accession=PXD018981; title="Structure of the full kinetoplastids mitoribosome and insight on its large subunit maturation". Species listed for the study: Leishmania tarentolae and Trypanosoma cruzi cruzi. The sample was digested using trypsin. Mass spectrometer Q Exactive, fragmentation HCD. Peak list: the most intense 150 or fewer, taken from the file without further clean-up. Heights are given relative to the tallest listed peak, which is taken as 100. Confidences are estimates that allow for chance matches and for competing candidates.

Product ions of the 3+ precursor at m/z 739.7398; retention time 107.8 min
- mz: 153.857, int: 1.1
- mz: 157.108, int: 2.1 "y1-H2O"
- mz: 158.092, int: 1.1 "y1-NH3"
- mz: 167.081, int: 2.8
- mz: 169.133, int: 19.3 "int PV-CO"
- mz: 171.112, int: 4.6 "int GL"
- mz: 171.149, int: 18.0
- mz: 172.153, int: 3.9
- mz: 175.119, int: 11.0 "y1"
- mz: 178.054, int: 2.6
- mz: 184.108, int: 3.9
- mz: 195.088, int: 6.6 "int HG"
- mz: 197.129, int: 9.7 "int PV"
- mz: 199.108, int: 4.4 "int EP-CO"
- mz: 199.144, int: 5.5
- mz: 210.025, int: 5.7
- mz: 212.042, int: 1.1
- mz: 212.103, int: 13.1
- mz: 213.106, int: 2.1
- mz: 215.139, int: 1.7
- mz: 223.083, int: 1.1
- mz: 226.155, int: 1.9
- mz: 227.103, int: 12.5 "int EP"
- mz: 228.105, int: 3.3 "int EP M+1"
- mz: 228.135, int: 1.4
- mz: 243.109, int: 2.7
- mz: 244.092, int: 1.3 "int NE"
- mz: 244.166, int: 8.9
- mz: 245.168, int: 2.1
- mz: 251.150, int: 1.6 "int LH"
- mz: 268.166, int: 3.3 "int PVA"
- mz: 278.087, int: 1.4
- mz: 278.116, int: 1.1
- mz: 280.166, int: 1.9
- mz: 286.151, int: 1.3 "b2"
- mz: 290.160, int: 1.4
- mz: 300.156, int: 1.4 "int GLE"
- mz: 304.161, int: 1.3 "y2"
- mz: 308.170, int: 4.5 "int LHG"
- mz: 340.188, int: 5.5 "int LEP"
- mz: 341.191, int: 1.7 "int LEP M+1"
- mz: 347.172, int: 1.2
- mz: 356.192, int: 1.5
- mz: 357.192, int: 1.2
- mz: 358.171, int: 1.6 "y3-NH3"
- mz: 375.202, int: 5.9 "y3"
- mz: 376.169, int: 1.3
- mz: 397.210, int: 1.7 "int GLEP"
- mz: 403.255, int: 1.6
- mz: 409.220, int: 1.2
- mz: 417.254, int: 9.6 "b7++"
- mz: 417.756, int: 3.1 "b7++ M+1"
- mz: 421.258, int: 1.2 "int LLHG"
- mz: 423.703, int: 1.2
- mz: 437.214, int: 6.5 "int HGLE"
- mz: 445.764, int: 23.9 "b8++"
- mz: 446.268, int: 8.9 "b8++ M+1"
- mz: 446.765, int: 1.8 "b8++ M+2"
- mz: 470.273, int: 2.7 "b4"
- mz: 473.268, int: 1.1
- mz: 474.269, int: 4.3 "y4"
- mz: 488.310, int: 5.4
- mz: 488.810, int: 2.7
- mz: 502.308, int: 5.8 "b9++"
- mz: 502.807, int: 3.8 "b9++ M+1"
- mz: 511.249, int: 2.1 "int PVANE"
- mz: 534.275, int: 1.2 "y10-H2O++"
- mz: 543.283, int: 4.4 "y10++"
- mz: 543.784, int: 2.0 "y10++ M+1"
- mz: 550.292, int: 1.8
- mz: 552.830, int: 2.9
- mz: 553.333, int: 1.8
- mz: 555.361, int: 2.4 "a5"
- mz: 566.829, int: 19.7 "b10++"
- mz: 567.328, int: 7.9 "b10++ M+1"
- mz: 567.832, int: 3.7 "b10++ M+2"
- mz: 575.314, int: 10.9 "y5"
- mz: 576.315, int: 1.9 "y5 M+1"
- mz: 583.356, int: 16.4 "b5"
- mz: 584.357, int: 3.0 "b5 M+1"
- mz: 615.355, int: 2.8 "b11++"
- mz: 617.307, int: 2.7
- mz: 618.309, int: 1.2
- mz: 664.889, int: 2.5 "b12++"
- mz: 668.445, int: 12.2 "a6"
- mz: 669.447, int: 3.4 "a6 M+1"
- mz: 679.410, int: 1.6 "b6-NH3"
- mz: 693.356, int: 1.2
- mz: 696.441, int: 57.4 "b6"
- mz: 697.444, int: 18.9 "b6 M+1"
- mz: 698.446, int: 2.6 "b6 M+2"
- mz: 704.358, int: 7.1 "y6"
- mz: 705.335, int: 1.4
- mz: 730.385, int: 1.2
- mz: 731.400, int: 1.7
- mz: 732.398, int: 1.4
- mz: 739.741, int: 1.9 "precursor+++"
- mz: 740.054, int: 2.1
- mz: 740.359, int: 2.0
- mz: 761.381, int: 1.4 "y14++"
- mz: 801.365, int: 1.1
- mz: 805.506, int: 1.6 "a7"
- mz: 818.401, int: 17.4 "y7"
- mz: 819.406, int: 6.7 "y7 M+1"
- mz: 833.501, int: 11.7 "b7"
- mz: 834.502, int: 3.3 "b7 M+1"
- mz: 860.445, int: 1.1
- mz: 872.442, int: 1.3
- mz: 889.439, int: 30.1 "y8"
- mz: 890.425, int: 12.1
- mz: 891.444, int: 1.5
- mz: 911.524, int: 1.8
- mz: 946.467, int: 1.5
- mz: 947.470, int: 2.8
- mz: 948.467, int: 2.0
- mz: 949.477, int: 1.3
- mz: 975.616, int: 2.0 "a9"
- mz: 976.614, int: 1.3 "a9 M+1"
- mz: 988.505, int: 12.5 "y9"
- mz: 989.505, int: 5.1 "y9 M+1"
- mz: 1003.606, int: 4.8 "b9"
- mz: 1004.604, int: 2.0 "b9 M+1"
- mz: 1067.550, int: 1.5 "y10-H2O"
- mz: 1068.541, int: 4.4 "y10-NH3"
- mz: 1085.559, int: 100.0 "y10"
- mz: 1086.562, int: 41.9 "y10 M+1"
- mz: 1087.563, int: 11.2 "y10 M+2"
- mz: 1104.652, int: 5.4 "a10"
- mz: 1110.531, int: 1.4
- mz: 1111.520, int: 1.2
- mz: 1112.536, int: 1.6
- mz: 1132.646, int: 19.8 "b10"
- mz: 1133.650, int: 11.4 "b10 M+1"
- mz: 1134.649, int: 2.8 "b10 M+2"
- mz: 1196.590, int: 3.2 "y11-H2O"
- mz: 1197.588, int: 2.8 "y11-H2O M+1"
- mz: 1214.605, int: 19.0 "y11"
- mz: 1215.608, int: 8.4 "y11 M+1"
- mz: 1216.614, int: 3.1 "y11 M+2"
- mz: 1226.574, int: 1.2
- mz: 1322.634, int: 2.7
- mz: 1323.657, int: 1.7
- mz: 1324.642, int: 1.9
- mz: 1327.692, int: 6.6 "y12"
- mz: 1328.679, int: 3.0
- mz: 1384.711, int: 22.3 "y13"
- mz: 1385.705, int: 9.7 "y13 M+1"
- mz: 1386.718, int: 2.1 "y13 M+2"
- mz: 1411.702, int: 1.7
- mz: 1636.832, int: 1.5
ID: RELALLHGLEPVANETVAER - confident
Molecular formula: C96H161N29O31 | Theoretical neutral mass: 2216.1913 Da | Precursor mass error: +2.8 ppm | Explained intensity: 81% | Protein: Uncharacterized protein (LtaPh_2719700, A0A640KKQ5) | Location: 591-610 | Measured neutral mass: 2216.198 Da | Residues the ladder does not order: R1-E2, L3-A4